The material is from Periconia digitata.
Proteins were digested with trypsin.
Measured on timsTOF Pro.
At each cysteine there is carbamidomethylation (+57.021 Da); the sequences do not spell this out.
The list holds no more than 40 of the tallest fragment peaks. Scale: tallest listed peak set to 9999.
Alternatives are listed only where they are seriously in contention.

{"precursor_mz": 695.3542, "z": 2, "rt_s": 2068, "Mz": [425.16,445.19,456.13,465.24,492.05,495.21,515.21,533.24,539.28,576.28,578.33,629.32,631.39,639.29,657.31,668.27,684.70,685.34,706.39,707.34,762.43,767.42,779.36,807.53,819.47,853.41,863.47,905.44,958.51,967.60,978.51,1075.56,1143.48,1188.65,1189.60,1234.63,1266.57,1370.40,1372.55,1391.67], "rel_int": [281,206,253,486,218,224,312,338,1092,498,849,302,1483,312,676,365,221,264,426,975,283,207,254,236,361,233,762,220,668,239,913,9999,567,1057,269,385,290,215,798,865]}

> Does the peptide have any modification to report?
No modification to report.

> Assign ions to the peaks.
631.39 → y(5)
762.43 → y(6)
863.47 → y(7)
978.51 → y(8)
1075.56 → y(9)
1188.65 → y(10)

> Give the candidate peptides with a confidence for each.
SNIPDTMPLFVR 0.99
Probably co-isolated: DGADNVIQIFNGK, charge 2, m/z 695.85; its peaks: y(4) 465.24, y(5) 578.33, y(6) 706.39, y(7) 819.47